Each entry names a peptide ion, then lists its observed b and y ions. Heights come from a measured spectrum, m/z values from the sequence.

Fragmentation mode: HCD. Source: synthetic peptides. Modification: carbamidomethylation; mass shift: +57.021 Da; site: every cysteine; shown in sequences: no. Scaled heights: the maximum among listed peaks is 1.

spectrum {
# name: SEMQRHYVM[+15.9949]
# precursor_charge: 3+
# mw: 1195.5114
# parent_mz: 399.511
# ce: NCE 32
| m/z | интенсивность | отнесение |
| :-: | :-: | :-: |
| 166.0532 | 1.00 | y1 |
| 217.0819 | 0.26 | b2 |
| 265.1216 | 0.14 | y2 |
| 385.1741 | 0.16 | b6^2 |
| 466.7058 | 0.15 | b7^2 |
| 490.7257 | 0.10 | y7^2 |
| 632.2820 | 0.13 | b5 |
| 721.3450 | 0.07 | y5 |
| 769.3410 | 0.42 | b6 |
}

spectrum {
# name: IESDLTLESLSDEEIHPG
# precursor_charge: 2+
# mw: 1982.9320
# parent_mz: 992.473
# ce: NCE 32
| m/z | интенсивность | отнесение |
| :-: | :-: | :-: |
| 173.0921 | 0.46 | y2 |
| 243.1339 | 1.00 | b2 |
| 310.1510 | 0.97 | y3 |
| 330.1660 | 0.28 | b3 |
| 423.2350 | 0.21 | y4 |
| 445.1929 | 0.62 | b4 |
| 552.2776 | 0.24 | y5 |
| 558.2770 | 0.14 | b5 |
| 659.3246 | 0.33 | b6 |
| 681.3203 | 0.25 | y6 |
| 770.3805 | 0.13 | y14^2 |
| 796.3472 | 0.21 | y7 |
| 883.3792 | 0.78 | y8 |
| 996.4633 | 0.29 | y9 |
| 1083.4952 | 0.98 | y10 |
| 1212.5378 | 0.88 | y11 |
| 1325.6219 | 0.67 | y12 |
| 1426.6697 | 0.64 | y13 |
| 1539.7537 | 0.14 | y14 |
| 1741.8126 | 0.09 | y16 |
}

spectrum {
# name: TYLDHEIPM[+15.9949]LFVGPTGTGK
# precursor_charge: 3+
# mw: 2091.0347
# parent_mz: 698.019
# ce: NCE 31
| m/z | интенсивность | отнесение |
| :-: | :-: | :-: |
| 147.1128 | 0.07 | y1 |
| 204.1343 | 0.06 | y2 |
| 265.1183 | 0.08 | b2 |
| 280.6556 | 0.06 | y6^2 |
| 305.1819 | 0.04 | y3 |
| 362.2034 | 0.10 | y4 |
| 463.2511 | 0.05 | y5 |
| 485.2375 | 0.17 | b8^2 |
| 558.7551 | 0.47 | b9^2 |
| 560.3038 | 0.30 | y6 |
| 610.8208 | 0.22 | y12^2 |
| 615.2972 | 0.16 | b10^2 |
| 617.3253 | 1.00 | y7 |
| 630.2882 | 0.06 | b5 |
| 688.8314 | 0.02 | b11^2 |
| 716.3937 | 0.73 | y8 |
| 759.3308 | 0.28 | b6 |
| 863.4622 | 0.31 | y9 |
| 872.4149 | 0.69 | b7 |
| 976.5462 | 0.16 | y10 |
| 1116.5031 | 0.24 | b9 |
| 1220.6344 | 0.02 | y12 |
| 1229.5870 | 0.14 | b10 |
}

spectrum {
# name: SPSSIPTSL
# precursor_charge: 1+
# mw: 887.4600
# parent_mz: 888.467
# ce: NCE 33
| m/z | интенсивность | отнесение |
| :-: | :-: | :-: |
| 132.1019 | 0.01 | y1 |
| 185.0921 | 0.22 | b2 |
| 219.1339 | 0.13 | y2 |
| 272.1241 | 0.16 | b3 |
| 320.1816 | 0.12 | y3 |
| 359.1561 | 0.44 | b4 |
| 417.2344 | 1.00 | y4 |
| 472.2402 | 0.15 | b5 |
| 530.3184 | 0.07 | y5 |
}

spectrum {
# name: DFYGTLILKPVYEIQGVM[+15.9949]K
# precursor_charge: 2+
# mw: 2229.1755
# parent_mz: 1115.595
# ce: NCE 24
| m/z | интенсивность | отнесение |
| :-: | :-: | :-: |
| 294.1482 | 0.26 | y2 |
| 450.2381 | 0.22 | y4 |
| 578.2966 | 0.16 | y5 |
| 584.2351 | 0.15 | b5 |
| 691.3807 | 0.09 | y6 |
| 697.3192 | 0.41 | b6 |
| 810.4033 | 0.46 | b7 |
| 820.4233 | 0.06 | y7 |
| 823.9811 | 0.08 | y14^2 |
| 874.5049 | 0.06 | y15^2 |
| 903.0157 | 0.05 | y16^2 |
| 923.4873 | 0.18 | b8 |
| 984.5474 | 0.06 | y17^2 |
| 1042.5422 | 0.04 | b18^2 |
| 1051.5823 | 0.08 | b9 |
| 1058.0815 | 0.11 | y18^2 |
| 1082.5551 | 0.05 | y9 |
| 1179.6078 | 1.00 | y10 |
| 1247.7035 | 0.05 | b11 |
| 1307.7028 | 0.36 | y11 |
| 1420.7869 | 0.29 | y12 |
| 1533.8710 | 0.13 | y13 |
| 1539.8093 | 0.07 | b13 |
| 1646.9550 | 0.05 | y14 |
| 1780.9520 | 0.06 | b15 |
}

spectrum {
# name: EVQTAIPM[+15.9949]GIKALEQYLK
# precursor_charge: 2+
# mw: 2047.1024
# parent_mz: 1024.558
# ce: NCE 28
| m/z | интенсивность | отнесение |
| :-: | :-: | :-: |
| 147.1128 | 0.05 | y1 |
| 229.1183 | 0.01 | b2 |
| 260.1969 | 0.09 | y2 |
| 357.1768 | 0.11 | b3 |
| 423.2602 | 0.04 | y3 |
| 458.2245 | 0.08 | b4 |
| 529.2617 | 0.47 | b5 |
| 551.3188 | 0.07 | y4 |
| 642.3457 | 0.34 | b6 |
| 680.3614 | 0.04 | y5 |
| 703.8892 | 0.32 | y12^2 |
| 760.4313 | 0.10 | y13^2 |
| 793.4454 | 0.02 | y6 |
| 846.4737 | 0.10 | y15^2 |
| 864.4825 | 0.05 | y7 |
| 894.9637 | 0.02 | b16^2 |
| 910.5029 | 0.09 | y16^2 |
| 992.5775 | 0.90 | y8 |
| 1162.6830 | 0.05 | y10 |
| 1406.7712 | 1.00 | y12 |
| 1519.8552 | 0.07 | y13 |
| 1590.8923 | 0.02 | y14 |
}

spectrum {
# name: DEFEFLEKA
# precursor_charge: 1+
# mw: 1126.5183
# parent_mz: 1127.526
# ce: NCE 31
| m/z | интенсивность | отнесение |
| :-: | :-: | :-: |
| 218.1499 | 0.30 | y2 |
| 245.0768 | 0.64 | b2 |
| 347.1925 | 0.13 | y3 |
| 392.1452 | 0.65 | b3 |
| 460.2766 | 0.14 | y4 |
| 521.1878 | 1.00 | b4 |
| 607.3450 | 0.21 | y5 |
| 668.2562 | 0.41 | b5 |
| 781.3403 | 0.14 | b6 |
}